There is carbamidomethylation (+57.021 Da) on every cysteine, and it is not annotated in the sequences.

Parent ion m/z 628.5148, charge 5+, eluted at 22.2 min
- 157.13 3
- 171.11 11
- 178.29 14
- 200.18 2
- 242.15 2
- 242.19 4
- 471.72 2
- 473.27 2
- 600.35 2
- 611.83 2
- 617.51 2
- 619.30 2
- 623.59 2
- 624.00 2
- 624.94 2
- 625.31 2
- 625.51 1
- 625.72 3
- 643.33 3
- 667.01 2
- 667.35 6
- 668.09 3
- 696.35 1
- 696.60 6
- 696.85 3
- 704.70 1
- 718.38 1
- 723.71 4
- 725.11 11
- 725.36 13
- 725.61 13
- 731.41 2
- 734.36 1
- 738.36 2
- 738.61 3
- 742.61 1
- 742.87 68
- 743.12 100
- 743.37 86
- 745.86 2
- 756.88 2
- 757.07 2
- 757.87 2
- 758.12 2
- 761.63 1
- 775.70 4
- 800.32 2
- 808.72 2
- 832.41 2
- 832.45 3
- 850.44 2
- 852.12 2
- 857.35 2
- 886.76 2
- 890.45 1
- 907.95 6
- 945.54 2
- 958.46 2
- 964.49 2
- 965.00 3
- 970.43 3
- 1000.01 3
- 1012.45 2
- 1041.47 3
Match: GLADDDHFVGLAIDEDRQPELTAERVEK
Certainty: 90%
PTMs: none; Molecular formula: C134H212N38O49; Explained intensity: 13%; Bond coverage: 11 of 27; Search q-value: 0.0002; Taxon: Escherichia coli
Explained peaks:
- 157.13 3 <n/a>
- 171.11 11 <b2+>
- 178.29 14 <n/a>
- 200.18 2 <n/a>
- 242.15 2 <b3+>
- 242.19 4 <n/a>
- 471.72 2 <n/a>
- 473.27 2 <y8++>
- 600.35 2 <n/a>
- 611.83 2 <n/a>
- 617.51 2 <n/a>
- 619.30 2 <n/a>
- 623.59 2 <n/a>
- 624.00 2 <n/a>
- 624.94 2 <n/a>
- 625.31 2 <n/a>
- 625.51 1 <n/a>
- 625.72 3 <n/a>
- 643.33 3 <y16+++>
- 667.01 2 <y17+++>
- 667.35 6 <y17+++ 13C>
- 668.09 3 <n/a>
- 696.35 1 <n/a>
- 696.60 6 <n/a>
- 696.85 3 <n/a>
- 704.70 1 <y18+++>
- 718.38 1 <n/a>
- 723.71 4 <y19+++>
- 725.11 11 <n/a>
- 725.36 13 <n/a>
- 725.61 13 <n/a>
- 731.41 2 <y6+>
- 734.36 1 <n/a>
- 738.36 2 <n/a>
- 738.61 3 <n/a>
- 742.61 1 <n/a>
- 742.87 68 <n/a>
- 743.12 100 <n/a>
- 743.37 86 <n/a>
- 745.86 2 <n/a>
- 756.88 2 <n/a>
- 757.07 2 <n/a>
- 757.87 2 <n/a>
- 758.12 2 <n/a>
- 761.63 1 <n/a>
- 775.70 4 <n/a>
- 800.32 2 <n/a>
- 808.72 2 <n/a>
- 832.41 2 <n/a>
- 832.45 3 <y7+>
- 850.44 2 <y14++>
- 852.12 2 <n/a>
- 857.35 2 <n/a>
- 886.76 2 <n/a>
- 890.45 1 <n/a>
- 907.95 6 <y15++>
- 945.54 2 <y8+>
- 958.46 2 <n/a>
- 964.49 2 <y16++>
- 965.00 3 <y16++ 13C>
- 970.43 3 <b9+>
- 1000.01 3 <y17++>
- 1012.45 2 <n/a>
- 1041.47 3 <n/a>

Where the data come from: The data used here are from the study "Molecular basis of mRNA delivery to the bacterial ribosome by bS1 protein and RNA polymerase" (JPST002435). The sample is from Escherichia coli. The peptides come from proteins digested with trypsin. The instrument was Orbitrap Fusion Lumos, and the fragmentation method was HCD.